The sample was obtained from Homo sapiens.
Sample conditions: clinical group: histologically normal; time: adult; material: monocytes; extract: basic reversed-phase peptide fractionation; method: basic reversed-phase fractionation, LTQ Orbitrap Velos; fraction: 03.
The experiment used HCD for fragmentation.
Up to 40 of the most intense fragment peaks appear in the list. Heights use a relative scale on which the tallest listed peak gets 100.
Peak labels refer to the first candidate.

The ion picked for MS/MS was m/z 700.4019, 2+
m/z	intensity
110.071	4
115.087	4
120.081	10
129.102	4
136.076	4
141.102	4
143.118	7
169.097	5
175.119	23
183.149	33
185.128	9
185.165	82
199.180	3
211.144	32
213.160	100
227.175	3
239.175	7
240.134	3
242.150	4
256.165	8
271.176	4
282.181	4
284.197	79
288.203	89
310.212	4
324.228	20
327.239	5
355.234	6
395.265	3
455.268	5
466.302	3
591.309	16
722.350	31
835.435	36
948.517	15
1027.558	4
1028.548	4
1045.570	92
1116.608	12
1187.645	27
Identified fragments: 175.119 -> y1 +R, 288.203 -> y2 +L, 591.309 -> y5 +STD, 722.350 -> y6 +M, 835.435 -> y7 +L, 948.517 -> y8 +L, 1045.570 -> y9 +P, 1116.608 -> y10 +A, 1187.645 -> y11 +A, 213.160 -> b2 +VL, 284.197 -> b3 +A, 355.234 -> b4 +A, 271.176 -> y2-NH3, 1027.558 -> y9-H2O, 1028.548 -> y9-NH3, 185.165 -> a2, 327.239 -> a4, 141.102 -> int AP-CO, 169.097 -> int AP, 183.149 -> int PL-CO, 185.128 -> int LA, 199.180 -> int LL-CO, 211.144 -> int PL, 227.175 -> int LL, 240.134 -> int AAP, 256.165 -> int LAA, 282.181 -> int APL, 324.228 -> int PLL, 395.265 -> int APLL, 455.268 -> int PLLM
Leading candidate: VLAAPLLMSTDLR (high, 99%)
Mods: none
Mass error: -0.9 ppm
Matched intensity: 94%
Backbone bonds with an ion: 9 of 12
Taxon: Homo sapiens